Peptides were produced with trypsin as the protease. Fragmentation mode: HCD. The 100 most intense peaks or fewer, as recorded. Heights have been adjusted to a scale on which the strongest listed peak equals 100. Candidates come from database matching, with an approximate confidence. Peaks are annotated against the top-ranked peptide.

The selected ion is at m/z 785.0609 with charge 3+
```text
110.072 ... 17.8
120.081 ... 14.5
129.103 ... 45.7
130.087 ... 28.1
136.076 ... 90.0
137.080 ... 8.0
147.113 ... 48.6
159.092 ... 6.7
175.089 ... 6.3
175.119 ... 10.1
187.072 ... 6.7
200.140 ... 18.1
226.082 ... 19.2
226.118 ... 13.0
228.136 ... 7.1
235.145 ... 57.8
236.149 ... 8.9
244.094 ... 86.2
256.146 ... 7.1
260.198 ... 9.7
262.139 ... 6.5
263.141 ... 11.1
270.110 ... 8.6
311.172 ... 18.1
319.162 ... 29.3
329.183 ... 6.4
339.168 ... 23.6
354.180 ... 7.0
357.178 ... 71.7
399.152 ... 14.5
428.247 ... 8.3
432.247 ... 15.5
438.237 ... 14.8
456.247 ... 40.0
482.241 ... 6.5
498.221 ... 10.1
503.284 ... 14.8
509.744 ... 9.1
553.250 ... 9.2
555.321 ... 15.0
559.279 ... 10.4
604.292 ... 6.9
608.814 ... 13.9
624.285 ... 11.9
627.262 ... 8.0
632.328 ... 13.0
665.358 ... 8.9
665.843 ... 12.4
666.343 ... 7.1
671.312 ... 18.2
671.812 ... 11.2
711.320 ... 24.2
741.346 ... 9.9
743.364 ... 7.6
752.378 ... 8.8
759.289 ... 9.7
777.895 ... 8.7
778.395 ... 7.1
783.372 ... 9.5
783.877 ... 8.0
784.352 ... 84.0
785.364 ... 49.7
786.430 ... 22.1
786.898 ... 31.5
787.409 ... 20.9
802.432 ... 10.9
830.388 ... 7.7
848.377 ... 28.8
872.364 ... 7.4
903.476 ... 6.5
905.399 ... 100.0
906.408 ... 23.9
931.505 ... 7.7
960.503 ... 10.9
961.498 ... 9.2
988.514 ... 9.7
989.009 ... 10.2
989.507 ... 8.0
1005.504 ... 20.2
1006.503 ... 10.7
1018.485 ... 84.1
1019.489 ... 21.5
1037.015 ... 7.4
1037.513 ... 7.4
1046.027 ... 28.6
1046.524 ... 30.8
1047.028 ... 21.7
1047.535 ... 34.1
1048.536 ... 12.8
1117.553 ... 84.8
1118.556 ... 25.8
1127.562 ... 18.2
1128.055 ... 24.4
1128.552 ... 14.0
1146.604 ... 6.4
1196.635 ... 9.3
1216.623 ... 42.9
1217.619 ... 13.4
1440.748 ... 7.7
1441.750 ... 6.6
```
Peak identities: 147.113 y(1) +K; 262.139 y(2) +D; 319.162 y(3) +G; 432.247 y(4) +I; 503.284 y(5) +A; 632.328 y(6) +E; 802.432 y(8) +GI; 903.476 y(9) +T; 960.503 y(10) +G; 1047.535 y(11) +S; 1146.604 y(12) +V; 988.514 y(18)++; 1046.027 y(19)++ +D; 1127.562 y(20)++ +Y; 263.141 b(2) +VY; 1005.504 b(8); 604.292 b(9)++ +W(ox); 129.103 y(1)-H2O; 130.087 y(1)-NH3; 665.843 y(13)-H2O++; 1037.015 y(19)-H2O++; 235.145 a(2); 329.183 int(GTGI); 357.178 int(AIGD); 136.076 imm. Y; 159.092 imm. W; 137.080 imm. Y 13C; 236.149 a(2) 13C; 666.343 y(13)-H2O++ 13C; 961.498 y(10) 13C; 989.009 y(18)++ 13C; 989.507 y(18)++ 13C2; 1006.503 b(8) 13C; 1037.513 y(19)-H2O++ 13C; 1046.524 y(19)++ 13C; 1047.028 y(19)++ 13C2; 1048.536 y(11) 13C; 1128.055 y(20)++ 13C; 1128.552 y(20)++ 13C2
Top hit: VYDDEVRKW(ox)VSGTGIEAIGDK (0.90)
Modifications: oxidation on W9
Theoretical neutral mass: 2352.1598 Da
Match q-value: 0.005
Residues whose order the peaks leave open: D4-K8, G14-I15